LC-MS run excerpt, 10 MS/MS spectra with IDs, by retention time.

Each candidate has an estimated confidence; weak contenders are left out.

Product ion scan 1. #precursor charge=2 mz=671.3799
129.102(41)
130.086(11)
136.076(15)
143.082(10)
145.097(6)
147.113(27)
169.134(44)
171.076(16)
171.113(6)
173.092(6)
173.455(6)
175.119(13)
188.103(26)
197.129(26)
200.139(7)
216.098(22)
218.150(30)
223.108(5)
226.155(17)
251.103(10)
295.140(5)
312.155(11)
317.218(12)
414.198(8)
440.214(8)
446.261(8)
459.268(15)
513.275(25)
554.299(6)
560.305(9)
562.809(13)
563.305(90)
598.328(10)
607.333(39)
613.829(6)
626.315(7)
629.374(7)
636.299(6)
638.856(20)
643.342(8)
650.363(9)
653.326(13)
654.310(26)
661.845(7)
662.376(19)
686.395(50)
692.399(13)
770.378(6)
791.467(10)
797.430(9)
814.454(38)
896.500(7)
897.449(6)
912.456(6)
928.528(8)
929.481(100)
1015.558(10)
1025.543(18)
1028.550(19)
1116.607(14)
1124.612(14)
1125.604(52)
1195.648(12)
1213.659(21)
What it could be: {"KPTSHVFVEVAK": "99%"}
Matched intensity: 36%; Backbone bonds with an ion: 11 of 11; Source protein: Large ribosomal subunit protein uL22 (rplV, A0AA86AN90); Stretches of unproven order: none
Interpreted peaks: 147.113 [y1 +K]; 218.150 [y2 +A]; 317.218 [y3 +V]; 446.261 [y4 +E]; 692.399 [y6 +FV]; 791.467 [y7 +V]; 928.528 [y8 +H]; 1015.558 [y9 +S]; 1116.607 [y10 +T]; 1213.659 [y11 +P]; 607.333 [y11²⁺]; 226.155 [b2 +KP]; 650.363 [b6]; 797.430 [b7 +F]; 896.500 [b8 +V]; 1025.543 [b9 +E]; 513.275 [b9²⁺]; 1124.612 [b10 +V]; 562.809 [b10²⁺]; 1195.648 [b11 +A]; 598.328 [b11²⁺]; 129.102 [y1-H2O]; 130.086 [y1-NH3]; 200.139 [y2-H2O]; 554.299 [b10-NH3²⁺]; 662.376 [prec-H2O²⁺]

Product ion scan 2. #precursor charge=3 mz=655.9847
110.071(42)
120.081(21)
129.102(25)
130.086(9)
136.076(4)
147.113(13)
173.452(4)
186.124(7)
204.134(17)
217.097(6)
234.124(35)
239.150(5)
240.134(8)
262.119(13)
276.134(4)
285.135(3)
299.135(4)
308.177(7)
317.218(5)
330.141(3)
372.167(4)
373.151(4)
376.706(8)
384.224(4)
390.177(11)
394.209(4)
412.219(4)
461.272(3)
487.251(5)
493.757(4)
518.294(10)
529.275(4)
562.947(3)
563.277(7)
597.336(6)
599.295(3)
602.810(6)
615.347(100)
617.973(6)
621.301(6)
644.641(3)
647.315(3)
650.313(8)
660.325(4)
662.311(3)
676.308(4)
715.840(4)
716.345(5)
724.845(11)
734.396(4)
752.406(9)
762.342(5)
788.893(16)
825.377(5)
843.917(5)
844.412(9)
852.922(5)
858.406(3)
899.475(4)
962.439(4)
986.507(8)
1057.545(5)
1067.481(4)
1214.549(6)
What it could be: {"NFQKEDFASFHPGGSLGK": "99%"}
Matched intensity: 84%; Backbone bonds with an ion: 15 of 17; Source protein: Arabinose 5-phosphate isomerase (kdsD, A0AA86AIX9); Stretches of unproven order: K4-E5, G14-S15
Interpreted peaks: 147.113 [y1 +K]; 204.134 [y2 +G]; 317.218 [y3 +L]; 461.272 [y5 +GS]; 518.294 [y6 +G]; 615.347 [y7 +P]; 308.177 [y7²⁺]; 752.406 [y8 +H]; 376.706 [y8²⁺]; 899.475 [y9 +F]; 986.507 [y10 +S]; 493.757 [y10²⁺]; 1057.545 [y11 +A]; 529.275 [y11²⁺]; 602.810 [y12²⁺ +F]; 660.325 [y13²⁺ +D]; 788.893 [y15²⁺ +KE]; 852.922 [y16²⁺ +Q]; 617.973 [y17³⁺ +F]; 262.119 [b2 +NF]; 390.177 [b3 +Q]; 647.315 [b5 +KE]; 762.342 [b6 +D]; 1067.481 [b9 +FAS]; 1214.549 [b10 +F]; 676.308 [b11²⁺ +H]; 825.377 [b15²⁺]; 129.102 [y1-H2O]; 130.086 [y1-NH3]; 186.124 [y2-H2O]; 597.336 [y7-H2O]; 734.396 [y8-H2O]; 843.917 [y16-H2O²⁺]; 844.412 [y16-NH3²⁺]; 372.167 [b3-H2O]; 373.151 [b3-NH3]; 962.439 [b8-H2O]; 234.124 [a2]; 650.313 [prec-NH3³⁺]; 276.134 [internal FQ]; 285.135 [internal FH]; 299.135 [internal PGGS]; 412.219 [internal PGGSL]; 110.071 [immonium H]; 120.081 [immonium F]

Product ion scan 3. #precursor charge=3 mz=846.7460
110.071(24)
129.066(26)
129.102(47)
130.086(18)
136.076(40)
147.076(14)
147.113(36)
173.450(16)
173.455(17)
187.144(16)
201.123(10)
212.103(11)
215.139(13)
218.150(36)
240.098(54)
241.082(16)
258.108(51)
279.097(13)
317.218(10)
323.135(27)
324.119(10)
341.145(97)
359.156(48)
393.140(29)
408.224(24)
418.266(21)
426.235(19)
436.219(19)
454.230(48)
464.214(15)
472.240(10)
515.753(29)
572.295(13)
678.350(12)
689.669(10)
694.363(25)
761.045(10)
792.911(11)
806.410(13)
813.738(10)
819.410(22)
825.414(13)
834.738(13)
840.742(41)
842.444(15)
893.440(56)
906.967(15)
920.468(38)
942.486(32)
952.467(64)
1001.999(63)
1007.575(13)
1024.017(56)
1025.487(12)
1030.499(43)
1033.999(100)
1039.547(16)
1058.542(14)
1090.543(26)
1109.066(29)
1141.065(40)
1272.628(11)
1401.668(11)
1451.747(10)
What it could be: {"EQTIYGGM[+15.9949]KLEEIHSQMETVAK": "99%"}
Matched intensity: 72%; Backbone bonds with an ion: 15 of 21; Source protein: 3-dehydroquinate dehydratase (aroQ, A0AA86AKQ7); Stretches of unproven order: E1-Q2, G6-L10, M17-E18
Interpreted peaks: 147.113 [y1 +K]; 218.150 [y2 +A]; 317.218 [y3 +V]; 418.266 [y4 +T]; 678.350 [y6 +ME]; 806.410 [y7 +Q]; 893.440 [y8 +S]; 1030.499 [y9 +H]; 515.753 [y9²⁺]; 572.295 [y10²⁺ +I]; 1272.628 [y11 +E]; 1401.668 [y12 +E]; 952.467 [y17²⁺]; 1033.999 [y18²⁺ +Y]; 1090.543 [y19²⁺ +I]; 1141.065 [y20²⁺ +T]; 761.045 [y20³⁺]; 258.108 [b2 +EQ]; 359.156 [b3 +T]; 472.240 [b4 +I]; 129.102 [y1-H2O]; 130.086 [y1-NH3]; 201.123 [y2-NH3]; 920.468 [y17-CH4SO²⁺]; 1001.999 [y18-CH4SO²⁺]; 1025.487 [y18-NH3²⁺]; 1058.542 [y19-CH4SO²⁺]; 1109.066 [y20-CH4SO²⁺]; 240.098 [b2-H2O]; 241.082 [b2-NH3]; 341.145 [b3-H2O]; 454.230 [b4-H2O]; 825.414 [prec-CH4SO³⁺]; 840.742 [prec-H2O³⁺]; 187.144 [internal TI-CO]; 215.139 [internal TI]; 110.071 [immonium H]; 136.076 [immonium Y]

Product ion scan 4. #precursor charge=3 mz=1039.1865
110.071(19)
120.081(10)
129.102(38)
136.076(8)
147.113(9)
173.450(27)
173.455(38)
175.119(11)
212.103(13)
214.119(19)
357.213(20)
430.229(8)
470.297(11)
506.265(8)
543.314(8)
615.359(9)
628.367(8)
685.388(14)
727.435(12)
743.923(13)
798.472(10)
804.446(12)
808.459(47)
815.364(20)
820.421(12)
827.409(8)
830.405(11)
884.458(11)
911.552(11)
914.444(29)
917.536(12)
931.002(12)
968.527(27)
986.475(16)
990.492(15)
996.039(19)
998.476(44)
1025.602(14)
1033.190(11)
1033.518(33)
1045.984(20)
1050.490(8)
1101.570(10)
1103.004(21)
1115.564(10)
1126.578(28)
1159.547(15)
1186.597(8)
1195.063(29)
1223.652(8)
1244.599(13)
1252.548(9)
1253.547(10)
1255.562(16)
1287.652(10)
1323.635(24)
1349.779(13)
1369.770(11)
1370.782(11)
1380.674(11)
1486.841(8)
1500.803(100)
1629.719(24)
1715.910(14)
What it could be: {"KLDIGTVAINPNIHPNYPEDSPSHMLDK": "99%"}
Matched intensity: 45%; Backbone bonds with an ion: 14 of 27; Source protein: Peroxiredoxin-like protein (SMUL_1923, A0AA86DYF0); Stretches of unproven order: K1-D3, G5-T6, P11-I13, P15-Y17, P18-D20, P22-H24, M25-D27
Interpreted peaks: 147.113 [y1 +K]; 506.265 [y4 +MLD]; 827.409 [y7 +PSH]; 914.444 [y8 +S]; 1255.562 [y11 +PED]; 1629.719 [y14 +PNY]; 815.364 [y14²⁺]; 1045.984 [y18²⁺]; 1103.004 [y19²⁺ +N]; 1159.547 [y20²⁺ +I]; 1195.063 [y21²⁺ +A]; 1244.599 [y22²⁺ +V]; 1323.635 [y24²⁺ +GT]; 357.213 [b3 +KLD]; 470.297 [b4 +I]; 628.367 [b6 +GT]; 727.435 [b7 +V]; 798.472 [b8 +A]; 911.552 [b9 +I]; 1025.602 [b10 +N]; 1349.779 [b13 +PNI]; 1486.841 [b14 +H]; 743.923 [b14²⁺]; 931.002 [b17²⁺ +PNY]; 1101.570 [b20²⁺ +PED]; 129.102 [y1-H2O]; 1033.190 [prec-H2O³⁺]; 1033.518 [prec-NH3³⁺]; 212.103 [internal NP]; 110.071 [immonium H]; 136.076 [immonium Y]

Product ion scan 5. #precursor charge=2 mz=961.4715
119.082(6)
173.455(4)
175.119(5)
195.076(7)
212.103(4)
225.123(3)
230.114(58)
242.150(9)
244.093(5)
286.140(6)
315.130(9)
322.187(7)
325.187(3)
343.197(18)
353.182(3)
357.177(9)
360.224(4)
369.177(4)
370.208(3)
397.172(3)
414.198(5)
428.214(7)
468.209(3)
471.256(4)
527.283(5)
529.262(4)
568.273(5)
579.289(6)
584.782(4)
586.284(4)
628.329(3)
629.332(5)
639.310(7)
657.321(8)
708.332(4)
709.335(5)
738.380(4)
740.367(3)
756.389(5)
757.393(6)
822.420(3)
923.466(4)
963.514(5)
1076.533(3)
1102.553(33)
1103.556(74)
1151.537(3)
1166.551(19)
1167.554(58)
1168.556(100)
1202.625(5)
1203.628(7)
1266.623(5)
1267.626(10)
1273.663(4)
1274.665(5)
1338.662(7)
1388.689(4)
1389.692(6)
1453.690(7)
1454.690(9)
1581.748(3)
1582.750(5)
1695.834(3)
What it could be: {"TQLQDAVPM[+15.9949]TLEQEFR": "99%"}
Matched intensity: 39%; Backbone bonds with an ion: 10 of 15; Stretches of unproven order: T1-Q2, P8-L11, Q13-E14
Interpreted peaks: 175.119 [y1 +R]; 322.187 [y2 +F]; 579.289 [y4 +QE]; 708.332 [y5 +E]; 1166.551 [y9]; 230.114 [b2 +TQ]; 343.197 [b3 +L]; 471.256 [b4 +Q]; 586.284 [b5 +D]; 657.321 [b6 +A]; 756.389 [b7 +V]; 1102.553 [y9-CH4SO]; 212.103 [b2-H2O]; 325.187 [b3-H2O]; 568.273 [b5-H2O]; 639.310 [b6-H2O]; 738.380 [b7-H2O]; 1453.690 [b13-H2O]; 1454.690 [b13-NH3]; 1582.750 [b14-H2O]; 286.140 [internal DAV]; 315.130 [internal QDA]; 357.177 [internal LQD]; 370.208 [internal QLQ]; 414.198 [internal QDAV]; 428.214 [internal LQDA]

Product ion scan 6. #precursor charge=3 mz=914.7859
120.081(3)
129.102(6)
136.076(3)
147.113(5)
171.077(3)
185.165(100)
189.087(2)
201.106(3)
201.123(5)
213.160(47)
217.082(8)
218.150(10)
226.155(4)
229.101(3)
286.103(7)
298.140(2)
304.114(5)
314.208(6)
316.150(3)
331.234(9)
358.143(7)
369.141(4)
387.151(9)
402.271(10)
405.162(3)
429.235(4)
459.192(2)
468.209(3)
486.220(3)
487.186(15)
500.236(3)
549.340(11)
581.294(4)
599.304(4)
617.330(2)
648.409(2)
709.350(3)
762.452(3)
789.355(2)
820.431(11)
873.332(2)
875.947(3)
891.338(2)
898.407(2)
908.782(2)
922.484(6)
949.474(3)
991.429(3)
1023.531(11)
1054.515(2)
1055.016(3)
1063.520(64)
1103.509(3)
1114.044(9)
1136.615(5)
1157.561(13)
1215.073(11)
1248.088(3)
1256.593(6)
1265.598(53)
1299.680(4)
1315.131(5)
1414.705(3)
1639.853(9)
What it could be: {"IVTDSTPMEEPKDYLTC[+57.0215]NVFALAK": "99%"}
Matched intensity: 92%; Backbone bonds with an ion: 20 of 23; Source protein: Tryptophan--tRNA ligase (trpS, A0AA86APV8); Stretches of unproven order: P7-M8, P11-K12
Interpreted peaks: 147.113 [y1 +K]; 218.150 [y2 +A]; 331.234 [y3 +L]; 402.271 [y4 +A]; 549.340 [y5 +F]; 648.409 [y6 +V]; 762.452 [y7 +N]; 922.484 [y8 +C[+57.0215]]; 1023.531 [y9 +T]; 1136.615 [y10 +L]; 1299.680 [y11 +Y]; 1414.705 [y12 +D]; 1639.853 [y14 +PK]; 820.431 [y14²⁺]; 949.474 [y16²⁺ +EE]; 1063.520 [y18²⁺ +PM]; 1114.044 [y19²⁺ +T]; 1157.561 [y20²⁺ +S]; 1215.073 [y21²⁺ +D]; 1265.598 [y22²⁺ +T]; 1315.131 [y23²⁺ +V]; 213.160 [b2 +IV]; 314.208 [b3 +T]; 429.235 [b4 +D]; 129.102 [y1-H2O]; 201.123 [y2-NH3]; 875.947 [y15-H2O²⁺]; 1054.515 [y18-H2O²⁺]; 1055.016 [y18-NH3²⁺]; 1256.593 [y22-H2O²⁺]; 599.304 [b6-H2O]; 185.165 [a2]; 908.782 [prec-H2O³⁺]; 171.077 [internal ST-H2O]; 189.087 [internal ST]; 201.106 [internal PM-CO]; 217.082 [internal TD]; 226.155 [internal PK]; 229.101 [internal PM]; 286.103 [internal TDS-H2O]; 298.140 [internal VTD-H2O]; 304.114 [internal TDS]; 316.150 [internal VTD]; 358.143 [internal PME]; 405.162 [internal TDST]; 459.192 [internal TPME]; 487.186 [internal PMEE]; 617.330 [internal PKDYL]; 120.081 [immonium F]; 136.076 [immonium Y]

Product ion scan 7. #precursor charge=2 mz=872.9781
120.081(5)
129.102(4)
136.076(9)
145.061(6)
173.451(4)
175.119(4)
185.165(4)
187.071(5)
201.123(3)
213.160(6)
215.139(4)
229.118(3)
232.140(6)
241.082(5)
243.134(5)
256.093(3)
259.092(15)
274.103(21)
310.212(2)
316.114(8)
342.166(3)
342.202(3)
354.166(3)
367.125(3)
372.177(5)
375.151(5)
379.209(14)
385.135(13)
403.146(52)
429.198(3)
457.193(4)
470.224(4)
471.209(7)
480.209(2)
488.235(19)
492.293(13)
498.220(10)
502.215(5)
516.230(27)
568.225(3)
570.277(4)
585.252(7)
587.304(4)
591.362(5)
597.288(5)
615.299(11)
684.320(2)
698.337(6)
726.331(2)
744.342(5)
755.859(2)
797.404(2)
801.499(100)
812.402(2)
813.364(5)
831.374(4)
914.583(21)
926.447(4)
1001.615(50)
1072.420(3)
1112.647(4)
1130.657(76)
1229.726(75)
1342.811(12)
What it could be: {"SGEEIVESLPIVIFGR": "99%"}
Matched intensity: 90%; Backbone bonds with an ion: 13 of 15; Source protein: Septum site-determining protein minC (SMUL_0322, A0AA86AJC8); Stretches of unproven order: S1-G2, P10-I11
Interpreted peaks: 175.119 [y1 +R]; 232.140 [y2 +G]; 379.209 [y3 +F]; 492.293 [y4 +I]; 591.362 [y5 +V]; 801.499 [y7 +PI]; 914.583 [y8 +L]; 1001.615 [y9 +S]; 1130.657 [y10 +E]; 1229.726 [y11 +V]; 1342.811 [y12 +I]; 145.061 [b2 +SG]; 274.103 [b3 +E]; 403.146 [b4 +E]; 516.230 [b5 +I]; 615.299 [b6 +V]; 744.342 [b7 +E]; 831.374 [b8 +S]; 1112.647 [y10-H2O]; 256.093 [b3-H2O]; 385.135 [b4-H2O]; 498.220 [b5-H2O]; 597.288 [b6-H2O]; 726.331 [b7-H2O]; 813.364 [b8-H2O]; 926.447 [b9-H2O]; 375.151 [a4]; 488.235 [a5]; 587.304 [a6]; 185.165 [internal IV-CO]; 187.071 [internal GE]; 201.123 [internal SL]; 213.160 [internal IV]; 215.139 [internal EI-CO]; 229.118 [internal VE]; 241.082 [internal EE-H2O]; 243.134 [internal EI]; 259.092 [internal EE]; 310.212 [internal PIV]; 316.114 [internal GEE]; 342.202 [internal EIV]; 354.166 [internal EEI-H2O]; 372.177 [internal EEI]; 429.198 [internal GEEI]; 120.081 [immonium F]

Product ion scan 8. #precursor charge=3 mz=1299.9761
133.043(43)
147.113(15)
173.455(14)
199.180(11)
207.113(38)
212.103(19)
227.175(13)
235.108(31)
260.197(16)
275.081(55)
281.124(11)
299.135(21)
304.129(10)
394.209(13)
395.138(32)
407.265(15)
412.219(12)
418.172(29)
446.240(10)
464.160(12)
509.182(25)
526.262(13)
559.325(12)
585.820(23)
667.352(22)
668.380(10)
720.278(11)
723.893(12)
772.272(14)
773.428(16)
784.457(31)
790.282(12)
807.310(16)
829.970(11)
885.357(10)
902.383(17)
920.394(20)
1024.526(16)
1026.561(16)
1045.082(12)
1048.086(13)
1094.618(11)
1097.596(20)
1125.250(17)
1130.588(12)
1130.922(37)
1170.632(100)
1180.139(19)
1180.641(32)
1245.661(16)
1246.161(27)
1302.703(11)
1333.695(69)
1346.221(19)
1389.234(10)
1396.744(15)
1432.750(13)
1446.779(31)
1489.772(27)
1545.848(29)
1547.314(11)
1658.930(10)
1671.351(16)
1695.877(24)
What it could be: {"SFC[+57.0215]NPNSINSSSLMGDVTGTGLIVIYPYNKNFFIK": "99%"}
Matched intensity: 69%; Backbone bonds with an ion: 19 of 34; Source protein: Porin (SMUL_3013, A0AA86DZD5); Stretches of unproven order: S1-F2, P5-N6, S11-L13, G15-L22, P27-K30, N31-F32
Interpreted peaks: 147.113 [y1 +K]; 260.197 [y2 +I]; 407.265 [y3 +F]; 668.380 [y5 +NF]; 1170.632 [y9]; 585.820 [y9²⁺]; 1333.695 [y10 +Y]; 667.352 [y10²⁺]; 1446.779 [y11 +I]; 723.893 [y11²⁺]; 1545.848 [y12 +V]; 773.428 [y12²⁺]; 1658.930 [y13 +I]; 829.970 [y13²⁺]; 1180.139 [y21²⁺]; 1245.661 [y22²⁺ +M]; 1389.234 [y25²⁺ +SSL]; 1432.750 [y26²⁺ +S]; 1489.772 [y27²⁺ +N]; 235.108 [b2 +SF]; 395.138 [b3 +C[+57.0215]]; 509.182 [b4 +N]; 720.278 [b6 +PN]; 807.310 [b7 +S]; 920.394 [b8 +I]; 790.282 [b7-NH3]; 902.383 [b8-H2O]; 207.113 [a2]; 199.180 [internal LI-CO]; 212.103 [internal NP]; 227.175 [internal LI]; 275.081 [internal C[+57.0215]N]; 281.124 [internal PNS-H2O]; 299.135 [internal PNS]; 412.219 [internal PNSI]; 526.262 [internal PNSIN]; 133.043 [immonium C(cam)]; 1180.641 [y21²⁺ iso1]; 1246.161 [y22²⁺ iso1]

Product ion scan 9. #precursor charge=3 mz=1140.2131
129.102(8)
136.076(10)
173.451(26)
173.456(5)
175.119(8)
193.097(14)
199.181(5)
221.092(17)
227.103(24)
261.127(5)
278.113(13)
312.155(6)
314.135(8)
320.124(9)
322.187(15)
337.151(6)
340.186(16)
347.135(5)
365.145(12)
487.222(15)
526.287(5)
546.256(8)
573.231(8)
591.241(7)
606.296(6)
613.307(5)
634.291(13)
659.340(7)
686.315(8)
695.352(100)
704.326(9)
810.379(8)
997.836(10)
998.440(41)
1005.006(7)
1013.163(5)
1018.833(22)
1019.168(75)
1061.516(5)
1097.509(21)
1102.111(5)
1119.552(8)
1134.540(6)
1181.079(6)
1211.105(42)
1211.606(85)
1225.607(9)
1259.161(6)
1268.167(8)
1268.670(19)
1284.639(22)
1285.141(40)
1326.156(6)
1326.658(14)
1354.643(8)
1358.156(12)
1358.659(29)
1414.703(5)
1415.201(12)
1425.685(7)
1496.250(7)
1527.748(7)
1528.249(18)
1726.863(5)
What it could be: {"GYGSPEIM[+15.9949]FPSEVLIDELAEKVGMDPFEFR": "99%"}
Matched intensity: 69%; Backbone bonds with an ion: 16 of 29; Source protein: Aldehyde oxidoreductase (SMUL_2101, A0AA86AMD8); Stretches of unproven order: G1-Y2, P5-E6, F9-V13, L14-L18, G23-M24, P26-E28
Interpreted peaks: 175.119 [y1 +R]; 322.187 [y2 +F]; 695.352 [y5 +PFE]; 810.379 [y6 +D]; 1097.509 [y9 +VGM]; 1225.607 [y10 +K]; 613.307 [y10²⁺]; 1354.643 [y11 +E]; 1425.685 [y12 +A]; 1005.006 [y17²⁺]; 1284.639 [y22²⁺]; 1358.156 [y23²⁺ +M[+15.9949]]; 1414.703 [y24²⁺ +I]; 1527.748 [y26²⁺ +PE]; 221.092 [b2 +GY]; 278.113 [b3 +G]; 365.145 [b4 +S]; 591.241 [b6 +PE]; 704.326 [b7 +I]; 1211.105 [b22²⁺]; 1326.156 [y23-CH4SO²⁺]; 347.135 [b4-H2O]; 573.231 [b6-H2O]; 686.315 [b7-H2O]; 193.097 [a2]; 337.151 [a4]; 1134.540 [prec-NH3³⁺]; 227.103 [internal PE]; 261.127 [internal IM[+15.9949]]; 314.135 [internal SPE]; 340.186 [internal PEI]; 487.222 [internal PEIM[+15.9949]]; 526.287 [internal PSEVL]; 634.291 [internal PEIM[+15.9949]F]; 136.076 [immonium Y]; 1211.606 [b22²⁺ iso1]; 1285.141 [y22²⁺ iso1]; 1326.658 [y23-CH4SO²⁺ iso1]; 1358.659 [y23²⁺ iso1]; 1415.201 [y24²⁺ iso1]; 1528.249 [y26²⁺ iso1]

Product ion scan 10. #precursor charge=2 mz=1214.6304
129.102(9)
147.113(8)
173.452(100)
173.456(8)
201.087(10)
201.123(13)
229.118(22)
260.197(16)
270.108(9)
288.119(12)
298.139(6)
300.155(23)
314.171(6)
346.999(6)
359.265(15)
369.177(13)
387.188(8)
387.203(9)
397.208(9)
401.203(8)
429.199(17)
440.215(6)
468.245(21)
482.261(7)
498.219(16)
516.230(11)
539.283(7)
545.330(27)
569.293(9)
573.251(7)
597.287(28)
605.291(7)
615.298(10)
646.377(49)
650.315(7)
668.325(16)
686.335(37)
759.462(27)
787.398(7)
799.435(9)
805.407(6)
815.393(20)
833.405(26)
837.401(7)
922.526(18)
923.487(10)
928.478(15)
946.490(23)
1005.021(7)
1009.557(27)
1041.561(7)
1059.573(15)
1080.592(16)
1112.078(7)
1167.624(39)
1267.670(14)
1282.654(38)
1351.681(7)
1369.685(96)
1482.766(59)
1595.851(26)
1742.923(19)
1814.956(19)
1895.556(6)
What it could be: {"DIAESVAFLLSDSASYITGEVLK": "99%"}
Matched intensity: 73%; Backbone bonds with an ion: 20 of 22; Source protein: 3-oxoacyl-[acyl-carrier-protein] reductase (SMUL_2528, A0AA86DYY8); Stretches of unproven order: D1-I2, G19-E20
Interpreted peaks: 147.113 [y1 +K]; 260.197 [y2 +L]; 359.265 [y3 +V]; 545.330 [y5 +GE]; 646.377 [y6 +T]; 759.462 [y7 +I]; 922.526 [y8 +Y]; 1009.557 [y9 +S]; 1080.592 [y10 +A]; 1167.624 [y11 +S]; 1282.654 [y12 +D]; 1369.685 [y13 +S]; 1482.766 [y14 +L]; 1595.851 [y15 +L]; 1742.923 [y16 +F]; 229.118 [b2 +DI]; 300.155 [b3 +A]; 429.199 [b4 +E]; 516.230 [b5 +S]; 615.298 [b6 +V]; 686.335 [b7 +A]; 833.405 [b8 +F]; 946.490 [b9 +L]; 1059.573 [b10 +L]; 129.102 [y1-H2O]; 1351.681 [y13-H2O]; 498.219 [b5-H2O]; 597.287 [b6-H2O]; 668.325 [b7-H2O]; 815.393 [b8-H2O]; 928.478 [b9-H2O]; 1041.561 [b10-H2O]; 201.123 [a2]; 401.203 [a4]; 805.407 [a8]; 201.087 [internal AE]; 270.108 [internal AES-H2O]; 288.119 [internal AES]; 314.171 [internal IAE]; 387.188 [internal AESV]

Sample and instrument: Organisms in this study: Sulfurospirillum multivorans and Sulfurospirillum cavolei NBRC 109482. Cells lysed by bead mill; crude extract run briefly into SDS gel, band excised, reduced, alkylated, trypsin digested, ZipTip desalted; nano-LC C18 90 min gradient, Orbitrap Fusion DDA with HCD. Conditions of this sample: material: cells; extract: crude extract, short SDS gel cleanup. The peptides come from proteins digested with trypsin. Fragment spectra were generated by HCD and measured on Orbitrap Fusion.